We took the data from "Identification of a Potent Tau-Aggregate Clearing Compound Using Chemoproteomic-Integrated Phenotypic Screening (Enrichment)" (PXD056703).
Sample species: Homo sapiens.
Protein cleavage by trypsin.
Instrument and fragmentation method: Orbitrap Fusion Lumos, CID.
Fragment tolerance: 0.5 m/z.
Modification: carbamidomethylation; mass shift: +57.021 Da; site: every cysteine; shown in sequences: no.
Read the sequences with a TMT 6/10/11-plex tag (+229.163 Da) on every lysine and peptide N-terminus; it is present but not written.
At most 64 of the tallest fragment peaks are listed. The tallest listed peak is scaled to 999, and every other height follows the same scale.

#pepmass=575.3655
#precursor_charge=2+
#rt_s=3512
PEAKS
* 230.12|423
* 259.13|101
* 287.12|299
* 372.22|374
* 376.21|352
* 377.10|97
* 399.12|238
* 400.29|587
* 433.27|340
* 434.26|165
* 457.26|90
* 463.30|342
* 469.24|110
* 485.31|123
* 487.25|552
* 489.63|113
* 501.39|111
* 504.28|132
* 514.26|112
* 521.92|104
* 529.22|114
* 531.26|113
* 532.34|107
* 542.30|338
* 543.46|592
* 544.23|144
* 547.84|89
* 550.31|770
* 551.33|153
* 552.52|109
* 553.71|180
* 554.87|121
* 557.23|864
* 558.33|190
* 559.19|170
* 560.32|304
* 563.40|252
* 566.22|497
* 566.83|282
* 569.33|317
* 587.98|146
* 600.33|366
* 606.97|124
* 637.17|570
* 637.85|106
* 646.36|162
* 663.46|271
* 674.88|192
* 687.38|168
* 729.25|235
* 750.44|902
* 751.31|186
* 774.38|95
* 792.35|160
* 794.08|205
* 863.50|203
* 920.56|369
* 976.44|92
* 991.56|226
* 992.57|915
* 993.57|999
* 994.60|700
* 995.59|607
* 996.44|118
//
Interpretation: GISISSK (probable)
Modifications: only the fixed ones; Chemical formula: C45[13C]8H94N10[15N]2O15; Theoretical neutral mass: 1148.7171 Da; Precursor mass error: -0.5 ppm; Backbone bonds with an ion: 6 of 6; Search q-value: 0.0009; Neutral mass: 1148.716 Da; Stretches of unproven order: none
Assigned peaks: y5 at 750.44 | y3 at 550.31 | b2 at 400.29 | b3 at 487.25 | precursor-H2O(2+) at 566.22 | a2 at 372.22 | b4 at 600.33 | y1 at 376.21 | y2 at 463.30 | b1 at 287.12 | y4 at 663.46 | y6 at 863.50 | y5 M+1 at 751.31 | b5 at 687.38 | y4-NH3 at 646.36 | y3 M+1 at 551.33 | b3-H2O at 469.24 | a1 at 259.13 | y1 M+1 at 377.10 | b6 at 774.38